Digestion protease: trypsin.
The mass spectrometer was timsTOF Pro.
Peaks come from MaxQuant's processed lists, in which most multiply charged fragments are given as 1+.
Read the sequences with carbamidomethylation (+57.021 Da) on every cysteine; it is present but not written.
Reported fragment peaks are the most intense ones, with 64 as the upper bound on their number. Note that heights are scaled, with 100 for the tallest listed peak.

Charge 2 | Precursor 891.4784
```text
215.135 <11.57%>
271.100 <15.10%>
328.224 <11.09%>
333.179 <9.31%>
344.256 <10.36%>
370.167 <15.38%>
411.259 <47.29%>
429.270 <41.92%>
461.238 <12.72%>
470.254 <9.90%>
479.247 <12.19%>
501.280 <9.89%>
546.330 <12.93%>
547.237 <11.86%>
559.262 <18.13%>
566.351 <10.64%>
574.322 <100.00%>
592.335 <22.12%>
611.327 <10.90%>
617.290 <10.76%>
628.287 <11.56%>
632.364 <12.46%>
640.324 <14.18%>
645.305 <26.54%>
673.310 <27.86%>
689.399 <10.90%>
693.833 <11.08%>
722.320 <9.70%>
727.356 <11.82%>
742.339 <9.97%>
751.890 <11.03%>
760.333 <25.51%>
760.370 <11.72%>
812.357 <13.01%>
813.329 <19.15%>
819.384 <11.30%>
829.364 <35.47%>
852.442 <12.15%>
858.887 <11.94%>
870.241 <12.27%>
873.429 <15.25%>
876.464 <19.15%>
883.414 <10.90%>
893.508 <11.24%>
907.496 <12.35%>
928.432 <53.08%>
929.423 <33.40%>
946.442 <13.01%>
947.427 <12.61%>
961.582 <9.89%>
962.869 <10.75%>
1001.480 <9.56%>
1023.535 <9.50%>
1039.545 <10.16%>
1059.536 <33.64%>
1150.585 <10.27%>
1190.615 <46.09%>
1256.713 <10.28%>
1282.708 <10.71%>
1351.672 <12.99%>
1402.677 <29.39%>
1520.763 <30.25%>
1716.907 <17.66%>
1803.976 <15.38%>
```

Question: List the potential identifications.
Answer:
#1 TIITYPWFQNSSVIL	very strong

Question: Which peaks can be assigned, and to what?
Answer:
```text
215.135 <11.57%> b2
271.100 <15.10%> unassigned
328.224 <11.09%> b3
333.179 <9.31%> unassigned
344.256 <10.36%> y3
370.167 <15.38%> unassigned
411.259 <47.29%> b4-H2O
429.270 <41.92%> b4
461.238 <12.72%> unassigned
470.254 <9.90%> unassigned
479.247 <12.19%> unassigned
501.280 <9.89%> unassigned
546.330 <12.93%> unassigned
547.237 <11.86%> unassigned
559.262 <18.13%> unassigned
566.351 <10.64%> unassigned
574.322 <100.00%> b5-H2O
592.335 <22.12%> b5
611.327 <10.90%> unassigned
617.290 <10.76%> unassigned
628.287 <11.56%> unassigned
632.364 <12.46%> y6
640.324 <14.18%> unassigned
645.305 <26.54%> unassigned
673.310 <27.86%> internal PWFQN
689.399 <10.90%> b6
693.833 <11.08%> unassigned
722.320 <9.70%> unassigned
727.356 <11.82%> unassigned
742.339 <9.97%> unassigned
751.890 <11.03%> unassigned
760.333 <25.51%> unassigned
760.370 <11.72%> unassigned
812.357 <13.01%> unassigned
813.329 <19.15%> unassigned
819.384 <11.30%> unassigned
829.364 <35.47%> unassigned
852.442 <12.15%> unassigned
858.887 <11.94%> unassigned
870.241 <12.27%> unassigned
873.429 <15.25%> unassigned
876.464 <19.15%> unassigned
883.414 <10.90%> unassigned
893.508 <11.24%> unassigned
907.496 <12.35%> y8
928.432 <53.08%> unassigned
929.423 <33.40%> unassigned
946.442 <13.01%> unassigned
947.427 <12.61%> unassigned
961.582 <9.89%> unassigned
962.869 <10.75%> unassigned
1001.480 <9.56%> unassigned
1023.535 <9.50%> unassigned
1039.545 <10.16%> unassigned
1059.536 <33.64%> unassigned
1150.585 <10.27%> b9
1190.615 <46.09%> y10
1256.713 <10.28%> unassigned
1282.708 <10.71%> unassigned
1351.672 <12.99%> b11
1402.677 <29.39%> unassigned
1520.763 <30.25%> b13-NH3
1716.907 <17.66%> unassigned
1803.976 <15.38%> unassigned
```

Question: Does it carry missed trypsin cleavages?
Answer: The peptide contains none.

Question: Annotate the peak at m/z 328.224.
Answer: m/z 328.224: b3, the first 3 residues (TII), charge 1+.

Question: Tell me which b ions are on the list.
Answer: b2, b3, b4, b5, b6, b9 and b11.